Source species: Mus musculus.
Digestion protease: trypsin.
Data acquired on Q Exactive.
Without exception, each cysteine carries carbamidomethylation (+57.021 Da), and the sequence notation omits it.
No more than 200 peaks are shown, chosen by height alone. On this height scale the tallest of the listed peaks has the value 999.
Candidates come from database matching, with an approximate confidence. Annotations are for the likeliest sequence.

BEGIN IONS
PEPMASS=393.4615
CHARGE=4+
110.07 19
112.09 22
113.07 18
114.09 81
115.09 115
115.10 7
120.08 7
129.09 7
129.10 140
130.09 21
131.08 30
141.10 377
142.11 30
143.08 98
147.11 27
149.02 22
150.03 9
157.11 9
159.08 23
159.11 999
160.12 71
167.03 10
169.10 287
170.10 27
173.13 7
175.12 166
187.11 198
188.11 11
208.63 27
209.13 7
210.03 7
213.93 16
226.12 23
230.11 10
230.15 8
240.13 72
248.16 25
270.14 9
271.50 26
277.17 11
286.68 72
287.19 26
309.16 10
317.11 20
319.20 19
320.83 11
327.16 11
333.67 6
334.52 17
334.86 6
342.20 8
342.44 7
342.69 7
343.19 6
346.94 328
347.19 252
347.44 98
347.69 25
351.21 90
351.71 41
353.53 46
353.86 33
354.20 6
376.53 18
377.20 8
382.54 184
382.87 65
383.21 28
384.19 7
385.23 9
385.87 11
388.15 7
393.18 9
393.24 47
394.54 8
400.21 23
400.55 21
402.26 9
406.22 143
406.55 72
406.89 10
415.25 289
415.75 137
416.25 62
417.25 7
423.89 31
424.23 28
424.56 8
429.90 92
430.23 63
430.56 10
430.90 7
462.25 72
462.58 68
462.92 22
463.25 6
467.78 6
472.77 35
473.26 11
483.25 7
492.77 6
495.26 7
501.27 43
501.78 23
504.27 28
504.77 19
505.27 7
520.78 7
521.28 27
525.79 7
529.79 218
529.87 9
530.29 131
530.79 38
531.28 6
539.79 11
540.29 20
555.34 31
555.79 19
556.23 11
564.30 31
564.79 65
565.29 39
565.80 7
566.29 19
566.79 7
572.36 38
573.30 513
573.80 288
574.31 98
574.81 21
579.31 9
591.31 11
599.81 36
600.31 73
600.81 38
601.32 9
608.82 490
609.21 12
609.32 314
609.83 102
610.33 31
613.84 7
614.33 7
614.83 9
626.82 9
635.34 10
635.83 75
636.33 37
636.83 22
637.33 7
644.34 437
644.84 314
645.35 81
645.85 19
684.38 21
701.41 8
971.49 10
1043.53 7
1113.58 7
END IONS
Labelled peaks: 175.12 (y1 +R), 402.26 (y3 +AR), 572.36 (y5 +AV), 286.68 (y5^2), 701.41 (y6 +E), 351.21 (y6^2), 415.25 (y7^2 +K), 277.17 (y7^3), 472.77 (y8^2 +D), 501.27 (y9^2 +G), 334.52 (y9^3), 529.79 (y10^2 +G), 353.53 (y10^3), 573.30 (y11^2 +S), 382.54 (y11^3), 608.82 (y12^2 +A), 406.22 (y12^3), 644.34 (y13^2 +A), 429.90 (y13^3), 462.25 (y14^3 +P), 346.94 (y14^4), 187.11 (b2 +SV), 157.11 (y1-H2O), 385.23 (y3-NH3), 555.34 (y5-NH3), 684.38 (y6-NH3), 342.20 (y6-H2O^2), 342.69 (y6-NH3^2), 520.78 (y10-H2O^2), 564.30 (y11-H2O^2), 564.79 (y11-NH3^2), 599.81 (y12-H2O^2), 600.31 (y12-NH3^2), 635.34 (y13-H2O^2), 635.83 (y13-NH3^2), 169.10 (b2-H2O), 495.26 (b6-H2O), 159.11 (a2), 115.09 (internal AA-CO), 131.08 (internal AS-CO), 143.08 (internal AA), 159.08 (internal AS), 230.11 (internal AAS), 240.13 (internal PAA), 317.11 (internal SGGD), 327.16 (internal PAAS), 112.09 (imm R-NH3), 160.12 (a2 iso1), 170.10 (b2-H2O iso1), 188.11 (b2 iso1), 287.19 (y5^2 iso1), 334.86 (y9^3 iso1), 343.19 (y6-NH3^2 iso1), 347.19 (y14^4 iso1), 347.44 (y14^4 iso2), 347.69 (y14^4 iso3), 351.71 (y6^2 iso1), 382.87 (y11^3 iso1), 383.21 (y11^3 iso2), 406.55 (y12^3 iso1), 406.89 (y12^3 iso2), 415.75 (y7^2 iso1), 416.25 (y7^2 iso2), 430.23 (y13^3 iso1), 430.56 (y13^3 iso2), 430.90 (y13^3 iso3), 462.58 (y14^3 iso1), 462.92 (y14^3 iso2), 463.25 (y14^3 iso3), 473.26 (y8^2 iso1), 501.78 (y9^2 iso1), 530.29 (y10^2 iso1), 530.79 (y10^2 iso2), 565.29 (y11-NH3^2 iso1), 573.80 (y11^2 iso1), 574.31 (y11^2 iso2), 574.81 (y11^2 iso3), 600.81 (y12-NH3^2 iso1), 601.32 (y12-NH3^2 iso2), 609.32 (y12^2 iso1), 609.83 (y12^2 iso2), 610.33 (y12^2 iso3), 636.33 (y13-NH3^2 iso1), 636.83 (y13-NH3^2 iso2), 637.33 (y13-NH3^2 iso3), 644.84 (y13^2 iso1), 645.35 (y13^2 iso2), 645.85 (y13^2 iso3)
Possible sequences:
- SVPAASGGDKEAVARR - confident
Modifications: none
Chemical formula: C64H111N23O23
Monoisotopic mass: 1569.8223 Da
Intensity explained: 84%
Protein: Neurabin-2 (Ppp1r9b, Q6R891)
Species: Mus musculus
Neutral mass: 1569.817 Da
Order not fixed by the main ion series: S1-V2, A12-V13, A14-R15